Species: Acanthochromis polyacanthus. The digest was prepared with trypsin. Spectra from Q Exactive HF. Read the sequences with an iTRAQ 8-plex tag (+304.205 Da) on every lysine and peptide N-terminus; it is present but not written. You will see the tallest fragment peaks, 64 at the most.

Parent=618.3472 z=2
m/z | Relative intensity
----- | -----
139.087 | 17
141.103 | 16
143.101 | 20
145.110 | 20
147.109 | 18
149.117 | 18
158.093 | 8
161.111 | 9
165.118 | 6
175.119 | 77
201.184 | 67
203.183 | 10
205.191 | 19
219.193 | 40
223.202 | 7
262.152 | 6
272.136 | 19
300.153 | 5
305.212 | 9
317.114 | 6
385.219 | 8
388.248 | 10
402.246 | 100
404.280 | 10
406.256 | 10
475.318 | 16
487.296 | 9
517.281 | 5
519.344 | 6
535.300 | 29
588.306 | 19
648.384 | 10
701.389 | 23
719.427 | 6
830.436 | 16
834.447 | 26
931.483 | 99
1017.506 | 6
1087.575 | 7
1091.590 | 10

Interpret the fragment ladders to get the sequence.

Charge 2+ and m/z 618.3472 put the neutral mass of the precursor at 1234.680 Da.

y-ion ladder, read starting at the C-terminus, from H2O plus a proton (19.018):
y1 175.119: +156.101 = R
y3 402.246: +227.127 = maybe A + R, or L/I + N, or Q + V; order not shown
y4 517.281: +115.035 = D
y5 588.306: +71.025 = A
y6 701.389: +113.083 = L/I
y7 830.436: +129.047 = E
Difference between MH+ and the last y ion: 405.25 = T with the terminal +304.21

b ions in order from the N-terminus, measured from a proton (1.007):
b1 406.256: +405.249 = T with the terminal +304.21
b2 535.300: +129.044 = E
b3 648.384: +113.084 = L/I
b4 719.427: +71.043 = A
b5 834.447: +115.020 = D
Last b -> MH+ - H2O (whole peptide): 383.23 = a gap, left open

These steps get as far as TELAD[gap 227.127]R, leaving the gaps open. Any L could be I.

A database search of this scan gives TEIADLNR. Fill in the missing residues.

227.127 = LN (calculated 227.127)
Peptide mass: 1234.682 Da (calculated).

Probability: 99%
Matched peaks:
158.093 → y1-NH3
175.119 → y1
272.136 → y2-NH3
300.153 → internal IAD
305.212 → cleaved tag
385.219 → y3-NH3
402.246 → y3
406.256 → b1
517.281 → y4
535.300 → b2
588.306 → y5
648.384 → b3
701.389 → y6
719.427 → b4
830.436 → y7
834.447 → b5